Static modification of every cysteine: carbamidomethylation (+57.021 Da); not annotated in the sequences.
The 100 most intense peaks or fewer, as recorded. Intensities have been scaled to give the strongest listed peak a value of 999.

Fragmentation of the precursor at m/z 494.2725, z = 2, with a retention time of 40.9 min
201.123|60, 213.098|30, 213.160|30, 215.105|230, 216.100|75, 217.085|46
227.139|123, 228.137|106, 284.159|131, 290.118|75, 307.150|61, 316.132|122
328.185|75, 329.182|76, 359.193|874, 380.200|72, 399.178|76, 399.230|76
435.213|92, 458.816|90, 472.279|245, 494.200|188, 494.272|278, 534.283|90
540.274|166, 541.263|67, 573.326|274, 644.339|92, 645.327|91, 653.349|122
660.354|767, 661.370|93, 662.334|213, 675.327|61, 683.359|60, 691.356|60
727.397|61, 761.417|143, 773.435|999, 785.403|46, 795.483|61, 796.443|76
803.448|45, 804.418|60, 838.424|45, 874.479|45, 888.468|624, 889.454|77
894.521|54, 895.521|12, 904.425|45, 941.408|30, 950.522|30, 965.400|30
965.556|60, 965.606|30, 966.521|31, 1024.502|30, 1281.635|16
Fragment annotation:
* 359.193 = y3
* 472.279 = y4
* 573.326 = y5
* 660.354 = y6
* 773.435 = y7
* 888.468 = y8
* 215.105 = b2
* 328.185 = b3
* 494.272 = parent 2+
* 201.123 = LS internal
Peptide matches:
1) VDLSTLPDK: high, 99%
Mods: none; Elemental formula: C43H74N10O16; Monoisotopic mass: 986.5284 Da; Mass error: +2.0 ppm; Explained intensity: 55%; Bonds covered: 6 of 8; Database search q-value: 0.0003

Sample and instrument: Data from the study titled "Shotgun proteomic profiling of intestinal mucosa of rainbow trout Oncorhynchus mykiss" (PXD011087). Sampled organism(s): Oncorhynchus mykiss. Sample conditions: material: posterior intestinal mucosa; treatment: mock exposure (sterile tryptic soya broth); time: 3 days post exposure; extract: FASP tryptic digest. Proteolytic enzyme: trypsin. The instrument in this experiment was TripleTOF 5600.